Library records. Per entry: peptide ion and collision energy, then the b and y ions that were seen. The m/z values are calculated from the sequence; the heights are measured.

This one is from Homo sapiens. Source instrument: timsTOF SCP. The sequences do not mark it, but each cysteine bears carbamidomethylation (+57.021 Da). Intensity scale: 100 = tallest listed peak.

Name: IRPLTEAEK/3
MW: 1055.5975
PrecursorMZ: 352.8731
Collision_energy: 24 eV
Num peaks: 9
270.192 41 b2
276.155 55 y2
347.193 51 y3
472.264 65 y8++
476.235 53 y4
480.329 100 b4
577.283 55 y5
581.377 42 b5
690.367 49 y6

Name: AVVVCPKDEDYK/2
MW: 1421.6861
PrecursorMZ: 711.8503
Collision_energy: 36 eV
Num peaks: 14
270.181 50 b3
310.176 100 y2
369.250 61 b4
425.203 36 y3
529.280 52 b5
554.246 71 y4
669.273 77 y5
797.368 70 y6
869.455 41 b8
894.420 45 y7
998.498 63 b9
1054.451 50 y8
1113.525 57 b10
1153.519 50 y9

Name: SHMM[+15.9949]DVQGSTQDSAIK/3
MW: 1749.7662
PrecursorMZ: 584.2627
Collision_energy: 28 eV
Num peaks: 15
260.197 70 y2
309.604 9 b5++
359.138 75 b6++
381.703 80 y7++
423.168 100 b7++
503.174 51 b4
517.759 66 y10++
618.201 63 b5
661.352 41 y6
717.269 54 b6
762.399 36 y7
845.328 31 b7
902.349 36 b8
906.453 63 y9
1034.511 17 y10

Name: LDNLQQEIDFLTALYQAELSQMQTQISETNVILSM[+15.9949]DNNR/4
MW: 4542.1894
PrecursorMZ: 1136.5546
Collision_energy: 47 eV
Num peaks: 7
665.267 55 y5
712.362 100 b6
865.383 58 y7
978.467 78 y8
1069.516 57 b9
1191.579 38 y10
1216.584 38 b10

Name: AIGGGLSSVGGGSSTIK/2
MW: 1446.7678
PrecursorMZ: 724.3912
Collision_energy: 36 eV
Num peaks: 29
242.150 14 b3
260.197 25 y2
299.171 17 b4
356.193 52 b5
361.245 13 y3
448.277 10 y4
469.277 56 b6
535.309 18 y5
556.309 33 b7
592.330 17 y6
643.341 30 b8
649.352 47 y7
706.373 100 y8
742.409 14 b9
799.431 11 b10
805.441 52 y9
856.452 12 b11
892.473 56 y10
913.474 15 b12
979.505 22 y11
1000.506 12 b13
1087.538 10 b14
1092.589 10 y12
1149.611 14 y13
1188.585 19 b15
1206.632 6 y14
1263.654 13 y15
1301.670 5 b16
1376.738 13 y16

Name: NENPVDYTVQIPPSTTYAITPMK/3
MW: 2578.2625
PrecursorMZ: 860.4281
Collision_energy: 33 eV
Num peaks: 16
375.206 41 y3
476.254 20 y4
554.257 38 b5
589.338 31 y5
653.839 100 y12++
669.284 25 b6
710.381 40 y13++
774.411 38 y14++
832.347 31 b7
874.469 24 y16++
933.395 29 b8
1032.463 23 b9
1160.522 17 b10
1209.618 15 y11
1273.606 22 b11
1306.671 3 y12

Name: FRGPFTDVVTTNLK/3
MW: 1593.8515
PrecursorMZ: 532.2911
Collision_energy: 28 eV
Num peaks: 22
260.197 17 y2
303.163 38 b5++
304.177 23 b2
338.205 42 y6++
353.687 44 b6++
361.198 21 b3
374.240 14 y3
411.201 37 b7++
458.251 25 b4
460.735 39 b8++
475.287 23 y4
560.793 27 b10++
576.335 72 y5
605.319 32 b5
675.404 100 y6
706.367 40 b6
774.472 9 y7
821.394 63 b7
889.499 30 y8
920.462 38 b8
990.547 4 y9
1019.531 17 b9

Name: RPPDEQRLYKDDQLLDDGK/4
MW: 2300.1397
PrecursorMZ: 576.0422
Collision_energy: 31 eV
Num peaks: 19
254.161 34 b2
319.161 34 y3
434.188 51 y4
440.225 43 b7++
466.241 30 b4
496.767 50 b8++
547.272 100 y5
578.299 48 b9++
595.283 25 b5
642.346 3 b10++
660.356 12 y6
699.860 37 b11++
757.373 27 b12++
788.415 20 y7
821.403 29 b13++
877.945 43 b14++
903.442 20 y8
992.000 29 b16++
1024.500 12 y17++

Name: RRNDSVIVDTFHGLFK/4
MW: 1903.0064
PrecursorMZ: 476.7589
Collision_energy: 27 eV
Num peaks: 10
271.643 79 b4++
364.694 77 b6++
421.236 41 b7++
425.235 76 y7++
464.287 46 y4
528.283 100 b9++
601.346 89 y5
739.388 72 y13++
748.414 55 y6
1055.559 6 b9

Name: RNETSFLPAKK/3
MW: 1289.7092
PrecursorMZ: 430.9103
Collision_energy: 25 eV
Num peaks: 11
275.208 60 y2
346.245 100 y3
400.194 56 b3
443.298 79 y4
501.242 47 b4
556.382 76 y5
588.274 64 b5
703.450 82 y6
735.342 60 b6
790.482 60 y7
848.426 61 b7